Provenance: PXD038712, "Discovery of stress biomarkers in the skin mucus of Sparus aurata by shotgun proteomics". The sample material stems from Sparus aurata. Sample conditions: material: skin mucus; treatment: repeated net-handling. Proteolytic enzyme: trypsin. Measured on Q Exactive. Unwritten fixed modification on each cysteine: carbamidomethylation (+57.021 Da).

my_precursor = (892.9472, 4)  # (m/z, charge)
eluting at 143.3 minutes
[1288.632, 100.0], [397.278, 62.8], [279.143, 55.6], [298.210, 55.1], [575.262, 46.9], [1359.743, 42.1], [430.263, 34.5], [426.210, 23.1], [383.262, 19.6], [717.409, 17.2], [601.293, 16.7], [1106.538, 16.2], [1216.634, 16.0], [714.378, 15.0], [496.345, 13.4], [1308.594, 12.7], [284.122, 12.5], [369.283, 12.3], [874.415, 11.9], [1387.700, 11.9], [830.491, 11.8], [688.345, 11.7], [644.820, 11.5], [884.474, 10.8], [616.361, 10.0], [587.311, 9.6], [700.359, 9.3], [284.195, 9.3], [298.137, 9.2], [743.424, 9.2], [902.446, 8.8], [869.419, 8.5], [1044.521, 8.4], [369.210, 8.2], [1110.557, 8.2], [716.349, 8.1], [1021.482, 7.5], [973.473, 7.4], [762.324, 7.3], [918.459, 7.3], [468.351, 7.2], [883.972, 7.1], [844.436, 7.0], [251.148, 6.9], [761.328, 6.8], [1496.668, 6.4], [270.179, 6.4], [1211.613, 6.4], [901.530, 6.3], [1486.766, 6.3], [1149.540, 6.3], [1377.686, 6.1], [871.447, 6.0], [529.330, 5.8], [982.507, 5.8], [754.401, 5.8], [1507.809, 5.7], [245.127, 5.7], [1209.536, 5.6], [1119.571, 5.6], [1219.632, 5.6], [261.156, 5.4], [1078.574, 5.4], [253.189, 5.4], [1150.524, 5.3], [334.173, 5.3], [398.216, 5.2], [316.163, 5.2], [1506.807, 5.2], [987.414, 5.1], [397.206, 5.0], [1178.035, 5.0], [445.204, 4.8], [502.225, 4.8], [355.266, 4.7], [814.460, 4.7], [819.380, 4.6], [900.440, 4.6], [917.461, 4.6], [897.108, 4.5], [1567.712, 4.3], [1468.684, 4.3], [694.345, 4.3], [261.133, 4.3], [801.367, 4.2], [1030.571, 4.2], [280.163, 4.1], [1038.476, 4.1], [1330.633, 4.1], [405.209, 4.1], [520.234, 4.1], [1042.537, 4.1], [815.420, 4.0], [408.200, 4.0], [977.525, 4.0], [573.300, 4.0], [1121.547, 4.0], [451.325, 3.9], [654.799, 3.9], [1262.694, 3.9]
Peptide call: AAGVSSNIGGPLQDSNPAEPADIFTEEAITSVPSVK
Confidence in the match: 0.90
Error: +0.5 ppm | Matched intensity: 10% | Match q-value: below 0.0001 | Order taken from the database: A1-I8, G9-N16, P17-E26, P33-K36
Fragment matches:
- y4, 430.263
- y5, 529.330
- y6, 616.361
- b8, 700.359
- y7, 717.409
- y8, 830.491
- y9, 901.530
- y10, 1030.571
- b16, 1468.684